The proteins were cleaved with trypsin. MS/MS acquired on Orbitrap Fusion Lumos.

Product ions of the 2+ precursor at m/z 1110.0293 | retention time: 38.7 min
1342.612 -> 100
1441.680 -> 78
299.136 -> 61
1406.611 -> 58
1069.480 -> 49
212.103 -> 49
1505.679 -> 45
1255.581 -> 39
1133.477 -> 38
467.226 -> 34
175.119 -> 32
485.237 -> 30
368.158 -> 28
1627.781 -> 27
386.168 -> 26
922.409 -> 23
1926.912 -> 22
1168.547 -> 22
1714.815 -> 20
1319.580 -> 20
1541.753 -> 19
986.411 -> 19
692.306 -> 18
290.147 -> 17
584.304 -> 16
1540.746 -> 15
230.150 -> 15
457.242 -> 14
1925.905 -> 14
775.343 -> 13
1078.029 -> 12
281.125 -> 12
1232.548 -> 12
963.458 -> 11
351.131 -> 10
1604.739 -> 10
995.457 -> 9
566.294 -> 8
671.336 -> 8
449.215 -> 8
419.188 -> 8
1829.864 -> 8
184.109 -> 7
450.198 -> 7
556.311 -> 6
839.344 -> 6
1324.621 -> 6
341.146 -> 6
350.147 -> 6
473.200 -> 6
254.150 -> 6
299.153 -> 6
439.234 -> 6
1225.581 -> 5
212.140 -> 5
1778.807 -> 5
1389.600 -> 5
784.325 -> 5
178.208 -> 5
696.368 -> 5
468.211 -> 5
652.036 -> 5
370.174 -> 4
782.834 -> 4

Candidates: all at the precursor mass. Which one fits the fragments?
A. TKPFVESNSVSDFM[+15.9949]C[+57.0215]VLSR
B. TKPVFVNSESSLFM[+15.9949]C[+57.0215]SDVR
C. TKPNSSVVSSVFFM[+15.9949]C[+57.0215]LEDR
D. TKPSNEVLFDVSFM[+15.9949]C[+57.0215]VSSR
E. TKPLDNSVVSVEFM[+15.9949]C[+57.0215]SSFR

(C)
Matched fragment ions of the b and y series: 3 for A, 3 for B, 15 for C, 4 for D and 3 for E.

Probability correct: 99%
Marked peaks:
* 175.119 = y1
* 212.140 = b2-18
* 230.150 = b2
* 281.125 = int. PNS-18
* 290.147 = y2
* 299.136 = int. PNS
* 386.168 = int. PNSS
* 419.188 = y3
* 485.237 = int. PNSSV
* 584.304 = int. PNSSVV
* 692.306 = y5
* 696.368 = b7-18
* 775.343 = y6-64
* 839.344 = y6
* 922.409 = y7-64
* 963.458 = y17-64^2
* 986.411 = y7
* 995.457 = y17^2
* 1069.480 = y8-64
* 1078.029 = precursor-64^2
* 1133.477 = y8
* 1168.547 = y9-64
* 1232.548 = y9
* 1255.581 = y10-64
* 1319.580 = y10
* 1342.612 = y11-64
* 1406.611 = y11
* 1441.680 = y12-64
* 1505.679 = y12
* 1540.746 = y13-64
* 1541.753 = y13-64 13C
* 1604.739 = y13
* 1627.781 = y14-64
* 1714.815 = y15-64
* 1778.807 = y15
* 1925.905 = y17-64
* 1926.912 = y17-64 13C